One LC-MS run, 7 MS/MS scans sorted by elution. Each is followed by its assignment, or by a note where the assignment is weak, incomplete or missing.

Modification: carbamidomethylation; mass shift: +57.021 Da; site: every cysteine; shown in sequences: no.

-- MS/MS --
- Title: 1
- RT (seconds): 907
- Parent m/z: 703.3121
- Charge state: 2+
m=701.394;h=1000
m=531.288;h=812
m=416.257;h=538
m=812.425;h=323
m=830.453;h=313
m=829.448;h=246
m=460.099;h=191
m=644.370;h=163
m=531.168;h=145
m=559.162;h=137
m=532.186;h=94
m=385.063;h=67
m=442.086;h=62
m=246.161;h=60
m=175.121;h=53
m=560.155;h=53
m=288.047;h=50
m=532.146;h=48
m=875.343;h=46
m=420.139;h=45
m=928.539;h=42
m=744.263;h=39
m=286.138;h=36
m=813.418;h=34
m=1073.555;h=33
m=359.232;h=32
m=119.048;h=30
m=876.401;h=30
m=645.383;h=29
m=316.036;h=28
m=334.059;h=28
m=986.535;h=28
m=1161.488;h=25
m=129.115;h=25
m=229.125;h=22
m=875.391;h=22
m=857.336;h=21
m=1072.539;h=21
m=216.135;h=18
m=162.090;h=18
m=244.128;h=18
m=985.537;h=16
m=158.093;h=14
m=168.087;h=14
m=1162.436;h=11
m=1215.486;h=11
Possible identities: unassigned

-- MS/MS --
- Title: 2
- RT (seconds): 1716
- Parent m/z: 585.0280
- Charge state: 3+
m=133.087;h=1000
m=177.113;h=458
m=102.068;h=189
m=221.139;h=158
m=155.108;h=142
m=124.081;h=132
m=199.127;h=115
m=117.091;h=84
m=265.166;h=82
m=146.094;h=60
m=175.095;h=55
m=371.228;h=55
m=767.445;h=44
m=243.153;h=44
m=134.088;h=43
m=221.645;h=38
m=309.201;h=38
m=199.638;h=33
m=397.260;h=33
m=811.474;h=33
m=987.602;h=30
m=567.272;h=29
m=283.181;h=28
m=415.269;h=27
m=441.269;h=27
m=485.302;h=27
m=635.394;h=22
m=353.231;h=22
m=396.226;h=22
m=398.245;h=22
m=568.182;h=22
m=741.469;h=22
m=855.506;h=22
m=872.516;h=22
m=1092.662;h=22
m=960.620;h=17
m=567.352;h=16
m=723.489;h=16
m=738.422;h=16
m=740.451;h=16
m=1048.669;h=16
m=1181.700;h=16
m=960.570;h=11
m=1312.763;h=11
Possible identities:
* SALVVPLLDLPLSFLR [0.40]
* HVRPVSAIRLGHRVR [0.15]
Different peptides fit this precursor.
What each peak is (best match):
mz,ion
371.228,b4
309.201,y5-H2O^2+
635.394,y5
741.469,y13^2+
567.352,b6
960.570,y8

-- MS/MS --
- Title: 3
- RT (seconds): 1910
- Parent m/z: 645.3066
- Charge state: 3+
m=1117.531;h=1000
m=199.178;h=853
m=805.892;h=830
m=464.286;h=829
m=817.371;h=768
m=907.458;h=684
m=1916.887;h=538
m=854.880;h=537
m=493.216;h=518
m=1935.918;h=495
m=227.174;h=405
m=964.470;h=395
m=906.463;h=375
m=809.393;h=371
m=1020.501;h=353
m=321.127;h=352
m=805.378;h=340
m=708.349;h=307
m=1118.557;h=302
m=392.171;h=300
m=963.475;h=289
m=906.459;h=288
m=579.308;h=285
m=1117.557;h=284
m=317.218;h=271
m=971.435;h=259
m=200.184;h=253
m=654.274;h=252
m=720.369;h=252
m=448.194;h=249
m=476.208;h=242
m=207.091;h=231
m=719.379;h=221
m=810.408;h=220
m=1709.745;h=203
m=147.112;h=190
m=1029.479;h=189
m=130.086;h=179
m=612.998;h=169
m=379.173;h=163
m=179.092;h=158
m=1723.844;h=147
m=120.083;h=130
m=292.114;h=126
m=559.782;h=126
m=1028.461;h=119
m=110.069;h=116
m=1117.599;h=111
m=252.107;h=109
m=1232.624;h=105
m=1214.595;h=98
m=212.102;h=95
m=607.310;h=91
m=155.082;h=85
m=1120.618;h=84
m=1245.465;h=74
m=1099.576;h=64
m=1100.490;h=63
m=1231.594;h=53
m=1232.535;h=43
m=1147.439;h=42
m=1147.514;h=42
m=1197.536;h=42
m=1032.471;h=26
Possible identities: unknown

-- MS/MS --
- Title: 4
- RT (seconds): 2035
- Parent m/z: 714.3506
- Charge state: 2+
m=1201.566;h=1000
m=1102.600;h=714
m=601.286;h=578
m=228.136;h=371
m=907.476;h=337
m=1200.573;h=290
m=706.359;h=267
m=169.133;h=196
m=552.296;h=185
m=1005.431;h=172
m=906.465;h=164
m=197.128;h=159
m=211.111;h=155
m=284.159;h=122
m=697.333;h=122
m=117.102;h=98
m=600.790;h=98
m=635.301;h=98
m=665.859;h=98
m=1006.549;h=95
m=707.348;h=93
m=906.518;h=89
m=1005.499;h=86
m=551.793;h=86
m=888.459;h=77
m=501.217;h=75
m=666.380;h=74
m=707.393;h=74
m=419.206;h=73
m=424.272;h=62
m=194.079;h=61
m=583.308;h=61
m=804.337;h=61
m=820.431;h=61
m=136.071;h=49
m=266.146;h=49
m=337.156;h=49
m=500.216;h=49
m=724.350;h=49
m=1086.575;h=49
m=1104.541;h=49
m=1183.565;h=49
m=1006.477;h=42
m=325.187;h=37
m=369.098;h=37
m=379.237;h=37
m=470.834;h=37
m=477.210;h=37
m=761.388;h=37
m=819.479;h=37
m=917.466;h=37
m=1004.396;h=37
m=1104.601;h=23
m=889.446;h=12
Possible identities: not identified

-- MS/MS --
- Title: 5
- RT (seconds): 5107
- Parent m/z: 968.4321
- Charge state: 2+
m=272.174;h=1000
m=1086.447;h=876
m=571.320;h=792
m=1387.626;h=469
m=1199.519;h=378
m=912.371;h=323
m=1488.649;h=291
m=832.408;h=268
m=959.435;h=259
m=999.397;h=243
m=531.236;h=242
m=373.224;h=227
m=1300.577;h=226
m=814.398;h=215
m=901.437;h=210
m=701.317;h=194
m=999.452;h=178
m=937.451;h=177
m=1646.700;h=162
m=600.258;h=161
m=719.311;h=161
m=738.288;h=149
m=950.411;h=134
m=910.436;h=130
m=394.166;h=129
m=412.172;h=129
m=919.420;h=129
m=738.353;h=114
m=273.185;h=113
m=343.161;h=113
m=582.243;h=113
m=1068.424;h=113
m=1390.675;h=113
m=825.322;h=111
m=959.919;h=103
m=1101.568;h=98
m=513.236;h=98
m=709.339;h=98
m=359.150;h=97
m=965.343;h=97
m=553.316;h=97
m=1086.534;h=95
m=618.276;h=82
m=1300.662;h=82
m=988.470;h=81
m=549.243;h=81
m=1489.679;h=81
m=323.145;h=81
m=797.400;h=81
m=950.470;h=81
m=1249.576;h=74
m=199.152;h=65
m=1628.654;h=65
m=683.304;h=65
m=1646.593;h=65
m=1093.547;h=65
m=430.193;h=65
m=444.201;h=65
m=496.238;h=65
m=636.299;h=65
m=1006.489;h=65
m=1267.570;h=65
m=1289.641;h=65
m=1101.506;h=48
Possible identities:
* SSTTATSTLSSSSS[Phospho]PTTPR [0.90]
* SSTTATSTLSSSS[Phospho]SPTTPR [0.05]
Positional isomers that this scan does not fully resolve.
Modifications: phosphorylation on S14
Formula: C73H127N22O37P
Stretches of unproven order: S1-A5, S12-S14, P15-T16, P18-R19
What each peak is (best match):
mz,ion
272.174,y2
1086.447,y10
571.320,y5
1387.626,y13
1199.519,y11
912.371,y8
1488.649,y14
832.408,b9-H2O
959.435,prec-H2O^2+
999.397,y9
531.236,b6-H2O
373.224,y3
1300.577,y12
814.398,y8-H3PO4
901.437,y9-H3PO4
937.451,b10
1646.700,b17-H2O
600.258,y11^2+
719.311,b8-H2O
919.420,b10-H2O
1068.424,y10-H2O
1390.675,y14-H3PO4
959.919,prec-NH3^2+
1101.568,y11-H3PO4
359.150,b4-H2O
553.316,y5-H2O
618.276,b7-H2O
988.470,y10-H3PO4
549.243,b6
430.193,b5-H2O
1267.570,b14-H3PO4
1289.641,y13-H3PO4

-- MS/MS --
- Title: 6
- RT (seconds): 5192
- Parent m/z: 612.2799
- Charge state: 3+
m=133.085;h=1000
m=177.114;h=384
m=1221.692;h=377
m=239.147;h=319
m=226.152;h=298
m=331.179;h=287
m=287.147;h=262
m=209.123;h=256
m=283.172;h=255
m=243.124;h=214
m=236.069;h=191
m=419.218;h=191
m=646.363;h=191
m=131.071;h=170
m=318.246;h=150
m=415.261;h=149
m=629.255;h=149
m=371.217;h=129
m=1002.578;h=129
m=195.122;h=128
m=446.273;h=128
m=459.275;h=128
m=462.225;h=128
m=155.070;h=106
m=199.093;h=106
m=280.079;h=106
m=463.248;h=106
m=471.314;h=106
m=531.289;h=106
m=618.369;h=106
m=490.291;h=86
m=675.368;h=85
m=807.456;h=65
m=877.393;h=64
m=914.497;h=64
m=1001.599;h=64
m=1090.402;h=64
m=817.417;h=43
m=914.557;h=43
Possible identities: unidentified

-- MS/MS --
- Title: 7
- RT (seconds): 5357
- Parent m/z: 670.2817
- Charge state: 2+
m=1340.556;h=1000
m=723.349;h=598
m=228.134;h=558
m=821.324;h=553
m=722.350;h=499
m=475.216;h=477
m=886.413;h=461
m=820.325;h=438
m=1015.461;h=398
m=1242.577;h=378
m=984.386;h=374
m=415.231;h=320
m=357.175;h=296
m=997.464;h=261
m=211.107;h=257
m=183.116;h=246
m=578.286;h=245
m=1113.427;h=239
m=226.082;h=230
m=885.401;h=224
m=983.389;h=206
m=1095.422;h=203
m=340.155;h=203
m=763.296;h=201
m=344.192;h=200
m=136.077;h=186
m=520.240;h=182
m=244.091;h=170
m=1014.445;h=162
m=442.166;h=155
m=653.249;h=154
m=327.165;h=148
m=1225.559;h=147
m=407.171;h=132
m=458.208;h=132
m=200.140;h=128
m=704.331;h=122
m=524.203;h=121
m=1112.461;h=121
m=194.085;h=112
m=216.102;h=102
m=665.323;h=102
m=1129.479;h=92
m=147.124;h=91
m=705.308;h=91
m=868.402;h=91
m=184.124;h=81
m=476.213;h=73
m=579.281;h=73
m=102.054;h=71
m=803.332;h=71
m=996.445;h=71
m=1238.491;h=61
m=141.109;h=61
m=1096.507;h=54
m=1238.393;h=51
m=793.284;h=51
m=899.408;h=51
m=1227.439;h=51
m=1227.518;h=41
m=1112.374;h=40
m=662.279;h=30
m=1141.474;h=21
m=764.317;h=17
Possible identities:
* LNEYGSYAS[Phospho]QK [0.99]
Modifications: phosphorylation on S9
Formula: C55H83N14O23P
Stretches of unproven order: L1-N2, S6-A8, S9-K11
What each peak is:
mz,ion
228.134,b2
722.350,y7-H3PO4
820.325,y7
415.231,y4-H3PO4
357.175,b3
211.107,b2-NH3
578.286,y5-H3PO4
885.401,y8-H3PO4
983.389,y8
1095.422,y9-NH3
340.155,b3-NH3
763.296,y6
344.192,y3-H3PO4
136.077,imm(Y)
520.240,b4
1014.445,y9-H3PO4
442.166,y3
200.140,a2
665.323,y6-H3PO4
102.054,imm(E)

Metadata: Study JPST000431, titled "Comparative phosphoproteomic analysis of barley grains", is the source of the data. The study asks how abscisic acid signalling through protein phosphorylation changes during after-ripening, when barley seed dormancy is lost. Phosphoproteomes of embryos from barley grains were compared. Experimental condition: organism: Hordeum vulgare; material: seed embryo; extract: phosphopeptide enrichment (HAMMOC). The digestion used trypsin. Spectra were acquired on TripleTOF 5600.